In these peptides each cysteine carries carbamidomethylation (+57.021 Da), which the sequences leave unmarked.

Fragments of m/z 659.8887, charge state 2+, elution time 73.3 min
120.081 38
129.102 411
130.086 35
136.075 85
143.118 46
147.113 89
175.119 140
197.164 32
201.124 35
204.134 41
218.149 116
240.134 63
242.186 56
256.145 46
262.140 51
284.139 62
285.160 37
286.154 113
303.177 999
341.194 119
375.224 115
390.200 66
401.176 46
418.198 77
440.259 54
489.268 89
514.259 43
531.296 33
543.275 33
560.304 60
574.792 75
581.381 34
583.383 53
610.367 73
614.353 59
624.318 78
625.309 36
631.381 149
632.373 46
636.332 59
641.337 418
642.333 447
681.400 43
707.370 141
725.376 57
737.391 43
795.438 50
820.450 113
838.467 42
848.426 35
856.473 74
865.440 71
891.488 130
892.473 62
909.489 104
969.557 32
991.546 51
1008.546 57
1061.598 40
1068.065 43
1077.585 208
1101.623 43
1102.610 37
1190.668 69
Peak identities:
120.08	Imm-F
129.10	y1-H2O
130.09	y1-NH3
147.11	y1
201.12	y2-NH3
218.15	y2
242.19	b2
390.20	y4
489.27	y5
636.33	y6
707.37	y7
820.45	y8
891.49	y9
1077.59	y11
1101.62	b11
1190.67	y12
Hits:
1. KLSVAIAFVGDAK (confidence 0.99)
Modified residues: none
Molecular formula: C61H103N15O17
Theoretical neutral mass: 1317.7656 Da
Mass error: -2.1 ppm
Share of listed intensity explained: 27%
Backbone bonds with an ion: 10 of 12
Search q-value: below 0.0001
Source protein: Retinal-specific phospholipid-transporting ATPase ABCA4 (ABCA4, P78363)
Protein's organism: Homo sapiens
Measured neutral mass: 1317.763 Da
Order not shown by the fragments: S3-V4, G10-D11
Probable co-eluting peptide: EKVGDITILVNNAAVVHGK [z=3] - y2 204.13, y3 341.19, y4 440.26, y6 610.37, y7 681.40, b8 856.47, y9 909.49, b9 969.56

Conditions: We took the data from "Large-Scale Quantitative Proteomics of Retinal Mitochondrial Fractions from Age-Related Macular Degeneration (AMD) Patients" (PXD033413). Sample: Homo sapiens. The sample: material: retinal pigment epithelium, organelle-enriched fraction; clinical group: early AMD (Minnesota Grading System stage 2). The enzyme used for digestion was trypsin. Data acquired on Orbitrap Fusion Lumos.